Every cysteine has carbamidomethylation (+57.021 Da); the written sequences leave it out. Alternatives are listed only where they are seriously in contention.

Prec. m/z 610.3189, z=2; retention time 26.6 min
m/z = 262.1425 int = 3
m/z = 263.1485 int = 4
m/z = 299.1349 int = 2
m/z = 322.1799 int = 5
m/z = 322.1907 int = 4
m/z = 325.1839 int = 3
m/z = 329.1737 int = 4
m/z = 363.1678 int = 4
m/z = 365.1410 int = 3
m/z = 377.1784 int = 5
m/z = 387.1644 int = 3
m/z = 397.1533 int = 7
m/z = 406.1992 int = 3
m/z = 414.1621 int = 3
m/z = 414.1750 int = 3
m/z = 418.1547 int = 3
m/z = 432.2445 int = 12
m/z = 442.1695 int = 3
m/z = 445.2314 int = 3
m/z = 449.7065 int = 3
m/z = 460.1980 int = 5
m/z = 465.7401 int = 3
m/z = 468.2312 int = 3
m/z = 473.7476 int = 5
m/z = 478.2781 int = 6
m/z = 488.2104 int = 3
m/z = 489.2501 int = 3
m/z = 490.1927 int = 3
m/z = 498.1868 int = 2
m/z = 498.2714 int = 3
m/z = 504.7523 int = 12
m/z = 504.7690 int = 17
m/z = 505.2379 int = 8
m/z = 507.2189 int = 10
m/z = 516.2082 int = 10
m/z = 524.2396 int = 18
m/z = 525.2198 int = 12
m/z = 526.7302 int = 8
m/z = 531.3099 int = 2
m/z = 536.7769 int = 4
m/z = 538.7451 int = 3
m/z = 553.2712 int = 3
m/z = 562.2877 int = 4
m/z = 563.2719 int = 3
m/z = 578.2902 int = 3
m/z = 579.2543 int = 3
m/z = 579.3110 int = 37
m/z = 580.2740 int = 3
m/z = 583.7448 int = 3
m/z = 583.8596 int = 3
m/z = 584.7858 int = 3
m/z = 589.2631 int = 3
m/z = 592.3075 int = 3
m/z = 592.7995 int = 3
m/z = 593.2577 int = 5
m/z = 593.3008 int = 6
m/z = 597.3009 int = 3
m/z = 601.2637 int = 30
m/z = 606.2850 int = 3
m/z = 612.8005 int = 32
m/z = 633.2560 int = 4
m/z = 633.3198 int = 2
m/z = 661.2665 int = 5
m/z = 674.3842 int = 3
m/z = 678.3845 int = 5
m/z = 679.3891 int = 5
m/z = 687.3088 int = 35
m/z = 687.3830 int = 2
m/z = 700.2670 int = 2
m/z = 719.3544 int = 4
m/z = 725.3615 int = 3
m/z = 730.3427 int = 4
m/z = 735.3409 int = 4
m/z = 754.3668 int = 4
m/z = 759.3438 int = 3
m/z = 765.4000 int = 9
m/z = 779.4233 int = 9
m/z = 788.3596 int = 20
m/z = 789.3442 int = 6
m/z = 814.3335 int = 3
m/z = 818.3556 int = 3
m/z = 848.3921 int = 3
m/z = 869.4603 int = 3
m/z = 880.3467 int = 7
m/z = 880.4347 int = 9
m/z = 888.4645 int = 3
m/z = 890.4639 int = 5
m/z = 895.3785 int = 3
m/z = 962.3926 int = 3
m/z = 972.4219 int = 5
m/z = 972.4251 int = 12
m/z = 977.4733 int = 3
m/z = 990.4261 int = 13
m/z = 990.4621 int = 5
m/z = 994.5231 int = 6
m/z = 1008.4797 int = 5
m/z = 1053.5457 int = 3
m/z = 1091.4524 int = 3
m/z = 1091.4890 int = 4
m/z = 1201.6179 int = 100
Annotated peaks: 262.1425 y2+; 432.2445 y4+; 579.3110 y5+; 678.3845 y6+; 779.4233 y7+; 994.5231 y9+; 562.2877 y5-NH3+; 890.4639 y8-NH3+; 489.2501 y9-NH3++; 524.2396 b5-H2O+; 525.2198 b5-NH3+
ID: QPSQTVFGIDK
Reliability: very high, 99%
PTMs: none | Elemental formula: C54H86N14O18 | Mass error: -1.0 ppm | Matched intensity: 16% | Backbone bonds with an ion: 6 of 10 | Protein match: TonB dependent receptor (CCNA_02743, A0A0H3C9W4) | Residues: 53-63 | Taxon: Caulobacter vibrioides | Observed mass: 1218.623 Da | Residues the ladder does not order: Q1-P2, S3-Q4, G8-I9, D10-K11

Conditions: The sample under study is from Caulobacter vibrioides NA1000. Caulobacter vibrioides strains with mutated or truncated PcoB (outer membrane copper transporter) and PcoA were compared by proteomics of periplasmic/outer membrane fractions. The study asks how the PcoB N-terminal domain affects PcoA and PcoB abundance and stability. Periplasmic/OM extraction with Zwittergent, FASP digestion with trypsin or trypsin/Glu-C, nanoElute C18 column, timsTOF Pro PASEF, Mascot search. The sample: strain: NA1000; medium: PYE. Digestion of the proteins employed trypsin. The mass spectrometer used for acquisition was timsTOF Pro.